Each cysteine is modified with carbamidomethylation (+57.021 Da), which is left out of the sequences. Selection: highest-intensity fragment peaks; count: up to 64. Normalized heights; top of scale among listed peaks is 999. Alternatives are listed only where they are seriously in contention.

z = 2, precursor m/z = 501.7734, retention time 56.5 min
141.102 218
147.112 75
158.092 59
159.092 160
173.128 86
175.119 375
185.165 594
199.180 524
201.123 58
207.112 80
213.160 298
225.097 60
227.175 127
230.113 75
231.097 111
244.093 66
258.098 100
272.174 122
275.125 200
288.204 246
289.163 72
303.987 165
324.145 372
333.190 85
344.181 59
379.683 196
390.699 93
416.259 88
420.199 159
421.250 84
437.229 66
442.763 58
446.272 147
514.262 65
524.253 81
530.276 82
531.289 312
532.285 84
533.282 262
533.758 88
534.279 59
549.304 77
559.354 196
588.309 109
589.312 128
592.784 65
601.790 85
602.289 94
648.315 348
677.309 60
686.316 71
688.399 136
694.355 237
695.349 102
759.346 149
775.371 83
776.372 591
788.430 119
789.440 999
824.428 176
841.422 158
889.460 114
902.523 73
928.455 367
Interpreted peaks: [(158.092, "y1-NH3"), (175.119, "y1"), (199.180, "a2"), (227.175, "b2"), (289.163, "y2"), (379.683, "y6-H2O++"), (420.199, "y3"), (533.282, "y4"), (648.315, "y5"), (759.346, "y6-NH3"), (776.372, "y6"), (889.460, "y7")]
Top candidate: LLQDIMNR (0.99)
Calculated mass: 1001.5328 Da; Intensity explained: 27%; Bonds covered: 7 of 7; From protein: Somatoliberin (GHRH, P63292); Position in protein: 52-59; Protein's organism: Bos taurus; Precursor neutral mass: 1001.532 Da; Residues the ladder does not order: none
Likely co-fragmented peptide: IWHHSFYNELR/3 at m/z 501.25, with y2 288.204, b3 437.229, y4 531.289, y5 694.355, y6 841.422, y7 928.455

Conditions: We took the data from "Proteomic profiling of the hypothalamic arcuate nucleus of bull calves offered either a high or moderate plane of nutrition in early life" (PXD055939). The sample is from Bos taurus. Experimental condition: material: hypothalamic arcuate nucleus. The proteins were cleaved with trypsin. Mass spectrometer: Q Exactive HF. Fragmentation method: HCD.